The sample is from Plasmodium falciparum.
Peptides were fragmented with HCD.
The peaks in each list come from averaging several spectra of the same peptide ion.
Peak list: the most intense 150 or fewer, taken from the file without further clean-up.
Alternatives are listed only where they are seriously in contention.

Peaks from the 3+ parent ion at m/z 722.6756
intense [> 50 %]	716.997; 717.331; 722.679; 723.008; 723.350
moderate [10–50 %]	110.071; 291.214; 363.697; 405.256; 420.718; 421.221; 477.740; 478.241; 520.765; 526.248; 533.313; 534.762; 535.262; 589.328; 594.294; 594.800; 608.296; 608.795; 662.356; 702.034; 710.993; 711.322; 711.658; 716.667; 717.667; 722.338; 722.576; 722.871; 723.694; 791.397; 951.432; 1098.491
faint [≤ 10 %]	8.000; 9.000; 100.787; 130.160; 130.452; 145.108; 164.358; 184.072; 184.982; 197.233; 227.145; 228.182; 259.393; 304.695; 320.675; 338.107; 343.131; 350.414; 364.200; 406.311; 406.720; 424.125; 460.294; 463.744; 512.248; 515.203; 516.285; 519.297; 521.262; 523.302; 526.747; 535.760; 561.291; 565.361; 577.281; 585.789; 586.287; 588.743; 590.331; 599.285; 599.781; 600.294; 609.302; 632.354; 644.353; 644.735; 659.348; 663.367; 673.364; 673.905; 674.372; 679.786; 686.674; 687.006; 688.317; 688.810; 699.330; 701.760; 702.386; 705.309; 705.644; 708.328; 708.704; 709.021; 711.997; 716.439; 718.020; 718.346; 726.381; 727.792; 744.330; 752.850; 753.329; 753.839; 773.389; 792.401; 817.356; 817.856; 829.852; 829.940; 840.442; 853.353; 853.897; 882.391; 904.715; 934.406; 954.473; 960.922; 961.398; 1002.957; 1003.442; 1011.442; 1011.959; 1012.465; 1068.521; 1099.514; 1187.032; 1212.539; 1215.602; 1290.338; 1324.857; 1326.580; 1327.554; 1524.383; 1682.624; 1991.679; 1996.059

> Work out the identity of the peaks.
precursor+++ 2nd isotope (723.350) | precursor+++ isotope (723.008) | precursor-NH3+++ (716.997) | precursor+++ (722.679) | precursor-NH3+++ isotope (717.331) | precursor-NH3+++ 2nd isotope (717.667) | b8++ (534.762) | y6 (951.432) | b8++ isotope (535.262) | y2 (405.256) | b7++ (477.740) | precursor+++ 3rd isotope (723.694) | b4 (589.328) | y5 (791.397) | precursor-H2O+++ (716.667) | y4 (662.356) | b6++ (420.718) | b9++ (608.296) | b9++ isotope (608.795) | y1 (291.214) | b8-NH3++ (526.248) | y7 (1098.491) | y3 (533.313) | b5++ (363.697) | immonium H (110.071) | b6++ isotope (421.221) | b7++ isotope (478.241) | b9-NH3++ (599.781) | b12++ (817.356) | b8++ 2nd isotope (535.760) | y5 isotope (792.401) | b11-NH3++ (744.330) | b5 (726.381) | y5-H2O (773.389) | y3-NH3 (516.285) | b10++ isotope (688.810) | whole tag (145.108) | y4 isotope (663.367) | b3 (460.294) | y14++ (960.922) | y9 (1326.580) | y8 (1212.539) | b10++ (688.317) | b12++ isotope (817.856) | b8-NH3++ isotope (526.747) | y4-H2O (644.353) | y6-NH3 (934.406) | b5++ isotope (364.200) | b9 (1215.602) | b8 (1068.521) | b9-H2O++ (599.285) | b9++ 2nd isotope (609.302) | b6 (840.442) | b7 (954.473) | b9-NH3++ isotope (600.294) | b4 isotope (590.331) | internal NNN (343.131) | b10-NH3++ (679.786)

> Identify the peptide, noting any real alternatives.
[iTRAQ4plex]-TTIEHNNNFC[Carbamidomethyl]EEQNK[iTRAQ4plex], very strong, 99%